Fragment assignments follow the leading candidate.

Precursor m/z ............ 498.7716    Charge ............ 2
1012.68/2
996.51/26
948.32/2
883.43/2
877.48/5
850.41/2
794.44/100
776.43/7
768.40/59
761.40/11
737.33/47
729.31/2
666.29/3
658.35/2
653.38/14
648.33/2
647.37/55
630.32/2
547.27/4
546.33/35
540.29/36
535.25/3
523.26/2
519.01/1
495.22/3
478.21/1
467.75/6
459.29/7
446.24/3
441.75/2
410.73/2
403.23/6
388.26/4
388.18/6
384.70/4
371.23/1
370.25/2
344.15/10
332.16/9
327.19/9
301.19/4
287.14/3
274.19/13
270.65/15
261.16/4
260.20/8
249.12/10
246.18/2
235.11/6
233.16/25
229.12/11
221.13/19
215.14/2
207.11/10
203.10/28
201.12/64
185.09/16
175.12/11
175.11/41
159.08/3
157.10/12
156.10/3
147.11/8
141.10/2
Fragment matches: 147.11 is y1, 260.20 is y2, 388.26 is y3, 459.29 is y4, 546.33 is y5, 647.37 is y6, 794.44 is y7, 203.10 is b2, 370.25 is y3-H2O, 371.23 is y3-NH3, 776.43 is y7-H2O, 877.48 is y8-H2O, 185.09 is b2-H2O, 332.16 is b3-H2O, 175.11 is a2, 287.14 is int. SAQ, 388.18 is int. TSAQ
ID: TTFTSAQLK
Estimated confidence: firm
Not ruled out: n/a
Molecular formula: C44H73N11O15; Precursor mass error: -0.1 ppm; Bond coverage: 7 of 8; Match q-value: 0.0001; Neutral mass: 995.529 Da; Residues whose order the peaks leave open: none

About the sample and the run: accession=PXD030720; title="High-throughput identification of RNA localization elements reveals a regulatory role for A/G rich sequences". The sample analysed here came from Mus musculus. Recorded for this sample: material: RNA pull-down eluate from differentiated neuronal cell lysate; extract: desthiobiotinylated RNA affinity purification. Protein cleavage by trypsin. Instrument used: Q Exactive HF. Multiply charged fragments may be listed at their singly charged m/z, since the data were charge-deconvoluted.